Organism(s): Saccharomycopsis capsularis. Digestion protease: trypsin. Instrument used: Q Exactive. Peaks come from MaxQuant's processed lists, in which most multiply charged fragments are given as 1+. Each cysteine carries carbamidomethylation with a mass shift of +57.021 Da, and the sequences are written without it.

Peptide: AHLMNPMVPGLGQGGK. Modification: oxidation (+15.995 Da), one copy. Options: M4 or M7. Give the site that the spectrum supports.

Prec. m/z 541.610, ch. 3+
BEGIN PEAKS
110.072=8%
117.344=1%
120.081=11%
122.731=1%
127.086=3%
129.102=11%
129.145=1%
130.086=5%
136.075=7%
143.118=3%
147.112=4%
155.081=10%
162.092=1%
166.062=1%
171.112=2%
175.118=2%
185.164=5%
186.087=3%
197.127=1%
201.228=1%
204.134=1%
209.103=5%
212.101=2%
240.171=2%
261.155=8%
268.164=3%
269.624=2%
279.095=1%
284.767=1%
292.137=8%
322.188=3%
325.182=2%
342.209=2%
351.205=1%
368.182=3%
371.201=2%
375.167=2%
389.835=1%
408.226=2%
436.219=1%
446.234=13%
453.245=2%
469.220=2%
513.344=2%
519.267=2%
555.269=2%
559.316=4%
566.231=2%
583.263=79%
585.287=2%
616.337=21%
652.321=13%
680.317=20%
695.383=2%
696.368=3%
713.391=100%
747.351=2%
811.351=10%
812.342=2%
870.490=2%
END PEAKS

The evidence from b5++ at 292.137, b5 at 583.263 and b6 at 680.317 fits M4 and not M7. Site = M4; peptide = AHLM(+15.99)NPMVPGLGQGGK.

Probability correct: 99%
Annotation: imm. H at 110.072, internal-PG-CO at 127.086, y1-H2O at 129.102, y1-NH3 at 130.086, internal-GL-CO at 143.118, y1 at 147.112, internal-PG at 155.081, internal-GL at 171.112, internal-GQ at 186.087, internal-VP at 197.127, y2 at 204.134, b2 at 209.103, internal-NP at 212.101, y3 at 261.155, internal-PGL at 268.164, b5++ at 292.137, b3 at 322.188, y4-H2O at 371.201, internal-LM(+15.99)N at 375.167, y5 at 446.234, internal-PGLGQ at 453.245, b4 at 469.220, b5-CH4SO at 519.267, a5 at 555.269, y6 at 559.316, b5-NH3 at 566.231, b5 at 583.263, y7 at 616.337, a6 at 652.321, b6 at 680.317, y8-NH3 at 696.368, y8 at 713.391, b7 at 811.351